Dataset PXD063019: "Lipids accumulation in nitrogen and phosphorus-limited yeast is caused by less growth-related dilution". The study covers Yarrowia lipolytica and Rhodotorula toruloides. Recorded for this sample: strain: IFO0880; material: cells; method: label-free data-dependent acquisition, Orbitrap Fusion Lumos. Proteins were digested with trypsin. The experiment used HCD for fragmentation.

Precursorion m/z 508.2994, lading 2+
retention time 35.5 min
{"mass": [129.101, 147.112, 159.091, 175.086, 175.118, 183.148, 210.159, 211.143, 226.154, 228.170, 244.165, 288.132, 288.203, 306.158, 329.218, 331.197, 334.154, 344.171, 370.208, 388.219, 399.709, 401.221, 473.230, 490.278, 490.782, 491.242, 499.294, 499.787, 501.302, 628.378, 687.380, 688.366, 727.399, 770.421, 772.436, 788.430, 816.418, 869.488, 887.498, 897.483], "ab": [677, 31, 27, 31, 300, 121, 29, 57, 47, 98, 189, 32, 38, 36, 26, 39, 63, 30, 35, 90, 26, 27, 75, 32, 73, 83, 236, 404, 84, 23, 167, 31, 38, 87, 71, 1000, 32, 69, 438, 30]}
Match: KVTWLGSPK
Probability: 0.99
Modifications: none | Formula: C48H78N12O12 | Precursor mass error: -1.9 ppm | Intensity explained: 79% | Source protein: glutamate--tRNA ligase (FGENESH: predicted gene_13.274, A0A0K3CNL8) | Protein positions: 633-641 | Neutral mass: 1014.584 Da
Fragment matches: 788.430 y7, 129.101 y1-H2O, 887.498 y8, 499.787 p-NH3++, 499.294 p-H2O++, 244.165 y2, 687.380 y6, 228.170 b2, 388.219 y4, 770.421 y7-H2O, 501.302 y5, 772.436 b7, 869.488 b8, 211.143 b2-NH3, 226.154 y2-H2O, 331.197 y3, 370.208 y4-H2O, 288.132 internal-TW, 147.112 y1, 210.159 b2-H2O, 159.091 immonium W, 329.218 b3, 628.378 b5